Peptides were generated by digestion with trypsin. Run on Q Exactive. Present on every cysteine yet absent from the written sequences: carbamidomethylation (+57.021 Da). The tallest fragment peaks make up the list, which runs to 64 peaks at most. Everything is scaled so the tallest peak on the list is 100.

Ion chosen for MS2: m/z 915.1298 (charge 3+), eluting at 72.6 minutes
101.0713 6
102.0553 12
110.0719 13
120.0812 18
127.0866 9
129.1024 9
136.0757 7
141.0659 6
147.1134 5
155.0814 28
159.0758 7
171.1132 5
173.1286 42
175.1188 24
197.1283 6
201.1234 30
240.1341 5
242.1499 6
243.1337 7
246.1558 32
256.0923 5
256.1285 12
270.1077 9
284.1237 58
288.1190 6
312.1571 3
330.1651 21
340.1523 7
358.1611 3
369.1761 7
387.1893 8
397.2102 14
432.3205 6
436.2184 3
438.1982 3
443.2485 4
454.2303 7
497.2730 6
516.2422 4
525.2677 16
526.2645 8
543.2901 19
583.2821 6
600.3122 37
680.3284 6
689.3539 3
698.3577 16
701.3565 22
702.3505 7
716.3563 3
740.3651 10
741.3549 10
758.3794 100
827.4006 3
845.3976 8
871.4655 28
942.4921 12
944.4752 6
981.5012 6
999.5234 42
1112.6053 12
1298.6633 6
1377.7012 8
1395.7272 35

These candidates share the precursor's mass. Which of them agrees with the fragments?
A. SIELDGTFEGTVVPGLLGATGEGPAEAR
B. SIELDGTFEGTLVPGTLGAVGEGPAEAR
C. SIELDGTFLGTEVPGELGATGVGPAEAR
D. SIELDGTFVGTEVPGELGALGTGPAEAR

Final answer: D, SIELDGTFVGTEVPGELGALGTGPAEAR. The matched b and y ions number 11 for A, 8 for B, 8 for C and 17 for D.

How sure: 0.99
Interpreted peaks: immonium E (102.0553) | immonium F (120.0812) | internal PG-CO (127.0866) | internal GT-H2O (141.0659) | internal PG (155.0814) | internal GT (159.0758) | internal LG (171.1132) | a2 (173.1286) | y1 (175.1188) | internal VP (197.1283) | b2 (201.1234) | internal LGA (242.1499) | internal IE (243.1337) | y2 (246.1558) | internal TGP (256.1285) | internal GTE-H2O (270.1077) | internal PGE (284.1237) | internal GTE (288.1190) | b3-H2O (312.1571) | b3 (330.1651) | internal ELD-H2O (340.1523) | internal ELD (358.1611) | internal PAEA (369.1761) | internal LDGT (387.1893) | internal PGEL (397.2102) | b4 (443.2485) | internal PGELG (454.2303) | y5-H2O (525.2677) | y5-NH3 (526.2645) | y5 (543.2901) | y6-NH3 (583.2821) | y6 (600.3122) | y15-H2O²⁺ (689.3539) | y15²⁺ (698.3577) | y7 (701.3565) | b7 (716.3563) | y8-H2O (740.3651) | y8-NH3 (741.3549) | y8 (758.3794) | b8-H2O (845.3976) | y9 (871.4655) | y10 (942.4921) | b9-H2O (944.4752) | y11-H2O (981.5012) | y11 (999.5234) | y12 (1112.6053) | y14 (1298.6633) | y15-H2O (1377.7012) | y15 (1395.7272)